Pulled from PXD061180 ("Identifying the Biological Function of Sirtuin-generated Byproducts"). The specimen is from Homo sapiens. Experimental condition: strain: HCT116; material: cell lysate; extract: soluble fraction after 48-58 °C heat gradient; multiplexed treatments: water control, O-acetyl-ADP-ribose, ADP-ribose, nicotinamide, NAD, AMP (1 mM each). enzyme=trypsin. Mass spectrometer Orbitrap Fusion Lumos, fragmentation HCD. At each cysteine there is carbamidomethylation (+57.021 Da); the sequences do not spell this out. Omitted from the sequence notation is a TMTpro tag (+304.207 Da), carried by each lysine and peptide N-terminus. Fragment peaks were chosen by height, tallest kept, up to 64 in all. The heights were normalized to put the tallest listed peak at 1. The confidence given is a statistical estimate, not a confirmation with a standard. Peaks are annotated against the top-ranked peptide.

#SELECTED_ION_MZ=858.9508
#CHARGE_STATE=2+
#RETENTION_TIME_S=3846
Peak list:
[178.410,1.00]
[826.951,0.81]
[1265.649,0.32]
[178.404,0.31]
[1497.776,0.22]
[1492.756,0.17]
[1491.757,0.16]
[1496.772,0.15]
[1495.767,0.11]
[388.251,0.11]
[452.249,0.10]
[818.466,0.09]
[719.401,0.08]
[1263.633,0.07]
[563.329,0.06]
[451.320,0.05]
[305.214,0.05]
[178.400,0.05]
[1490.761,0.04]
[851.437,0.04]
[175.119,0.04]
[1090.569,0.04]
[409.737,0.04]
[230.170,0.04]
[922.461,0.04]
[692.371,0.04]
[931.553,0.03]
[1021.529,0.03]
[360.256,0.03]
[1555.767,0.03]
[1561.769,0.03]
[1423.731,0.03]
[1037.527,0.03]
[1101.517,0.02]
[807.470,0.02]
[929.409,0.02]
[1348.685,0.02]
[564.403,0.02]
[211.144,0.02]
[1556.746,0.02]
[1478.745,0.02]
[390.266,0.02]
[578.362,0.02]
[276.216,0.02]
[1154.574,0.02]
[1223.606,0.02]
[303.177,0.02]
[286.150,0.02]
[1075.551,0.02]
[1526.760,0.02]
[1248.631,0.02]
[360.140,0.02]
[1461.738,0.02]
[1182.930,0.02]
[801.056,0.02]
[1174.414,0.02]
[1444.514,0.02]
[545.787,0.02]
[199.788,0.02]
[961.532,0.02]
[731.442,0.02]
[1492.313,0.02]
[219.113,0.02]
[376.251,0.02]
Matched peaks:
- parent-CH4SO 2+, 826.951
- y10, 1265.649
- b1, 452.249
- y4, 563.329
- intact tag, 305.214
- y1, 175.119
- b7-CH4SO, 1090.569
- y7, 922.461
- y5, 692.371
- y8, 1021.529
- b7, 1154.574
- y2, 303.177
- y2-NH3, 286.150
- y10-NH3, 1248.631
- b6-CH4SO, 961.532
- b4-CH4SO, 731.442
Suggested sequence: M[Oxidation]PFVTEELFQR [0.90]
Elemental formula: C72[13C]7H122N16[15N]2O22S
Monoisotopic mass: 1715.8877 Da
Precursor mass error: -0.4 ppm
Matched intensity: 33%
Bonds covered: 7 of 10
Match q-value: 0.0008
Source protein: Valine--tRNA ligase (VARS1, P26640)
Taxon: Homo sapiens
Neutral mass: 1715.887 Da
Order not shown by the fragments: P2-F3, T5-E6, L8-F9